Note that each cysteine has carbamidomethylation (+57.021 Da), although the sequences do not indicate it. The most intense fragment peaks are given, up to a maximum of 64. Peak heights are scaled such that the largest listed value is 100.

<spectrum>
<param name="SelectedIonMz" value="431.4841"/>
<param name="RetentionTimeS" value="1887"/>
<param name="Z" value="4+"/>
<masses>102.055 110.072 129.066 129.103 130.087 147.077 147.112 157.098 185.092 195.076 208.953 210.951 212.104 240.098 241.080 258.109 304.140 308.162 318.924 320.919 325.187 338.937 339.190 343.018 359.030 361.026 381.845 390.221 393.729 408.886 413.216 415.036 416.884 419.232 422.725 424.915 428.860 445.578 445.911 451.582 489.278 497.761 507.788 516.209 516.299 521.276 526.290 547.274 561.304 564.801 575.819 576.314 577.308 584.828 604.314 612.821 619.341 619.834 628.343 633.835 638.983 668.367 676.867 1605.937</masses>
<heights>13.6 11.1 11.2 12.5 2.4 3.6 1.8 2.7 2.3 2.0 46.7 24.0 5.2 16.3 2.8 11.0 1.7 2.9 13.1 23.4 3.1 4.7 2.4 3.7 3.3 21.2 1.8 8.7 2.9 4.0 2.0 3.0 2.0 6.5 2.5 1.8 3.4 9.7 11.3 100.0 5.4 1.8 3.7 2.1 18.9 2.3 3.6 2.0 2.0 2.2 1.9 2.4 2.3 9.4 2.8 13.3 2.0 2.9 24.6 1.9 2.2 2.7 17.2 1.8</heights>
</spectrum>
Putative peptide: EQIPSHPPRRPSHGK (0.90)
Chemical formula: C74H119N27O21 | Explained intensity: 53% | Bond coverage: 6 of 14 | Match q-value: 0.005 | Measured neutral mass: 1721.907 Da | Specificity: one end was not made by the enzyme
Ion assignments:
  102.06 a1
  110.07 imm. H
  129.10 y1-18
  130.09 y1-17
  147.11 y1
  157.10 int(PS-28)
  185.09 int(PS)
  240.10 b2-18
  241.08 b2-17
  258.11 b2
  338.94 y12^4
  339.19 y12^4 13C
  390.22 y10^3
  419.23 y11^3
  451.58 y12^3
  489.28 y13^3
  507.79 y9-17^2
  516.30 y9^2
  575.82 y10-18^2
  576.31 y10-17^2
  584.83 y10^2
  619.34 y11-18^2
  619.83 y11-17^2
  628.34 y11^2
  676.87 y12^2

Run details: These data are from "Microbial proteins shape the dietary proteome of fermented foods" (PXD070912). Digestion of the proteins employed trypsin. Which instrument and fragmentation? Orbitrap Exploris 480 and HCD.